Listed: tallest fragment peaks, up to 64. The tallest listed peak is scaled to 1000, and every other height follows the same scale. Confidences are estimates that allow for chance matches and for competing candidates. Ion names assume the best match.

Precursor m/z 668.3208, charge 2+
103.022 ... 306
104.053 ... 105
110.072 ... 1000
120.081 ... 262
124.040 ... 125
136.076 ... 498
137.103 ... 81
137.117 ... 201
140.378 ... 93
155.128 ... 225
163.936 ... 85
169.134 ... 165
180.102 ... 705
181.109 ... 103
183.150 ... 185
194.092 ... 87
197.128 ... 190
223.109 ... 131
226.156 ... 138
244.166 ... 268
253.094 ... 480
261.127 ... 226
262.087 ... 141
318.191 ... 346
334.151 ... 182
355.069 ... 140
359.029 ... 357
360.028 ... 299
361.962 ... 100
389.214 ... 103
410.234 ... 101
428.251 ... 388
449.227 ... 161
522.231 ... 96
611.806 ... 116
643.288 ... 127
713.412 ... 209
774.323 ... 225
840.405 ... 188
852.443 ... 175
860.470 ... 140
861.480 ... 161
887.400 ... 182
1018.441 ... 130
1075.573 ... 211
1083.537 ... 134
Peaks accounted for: immonium H 110.072, immonium Y 136.076, b2 253.094, y2 318.191, b7 774.323, y1 155.128, y1-H2O 137.117, b3-H2O 334.151, b8 887.400, y3 449.227, y9 1083.537, b9 1018.441, b6 643.288, immonium M 104.053
Candidates, best first:
* HDVGAYMLMYK(+8), 99%
Molecular formula: C54[13C]6H90N12[15N]2O16S2 | Error: +2.1 ppm | Bonds covered: 6 of 10 | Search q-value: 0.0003 | Measured neutral mass: 1334.627 Da | Order not fixed by the main ion series: H1-D2, V3-Y6

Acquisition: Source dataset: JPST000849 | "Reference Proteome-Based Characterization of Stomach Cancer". Species sampled: Homo sapiens. Sample details: strain: SNU-1; material: cells; health: stomach cancer; fraction: fraction 7. Cleavage enzyme: trypsin. Fragmentation was carried out by HCD, with Q Exactive as the instrument.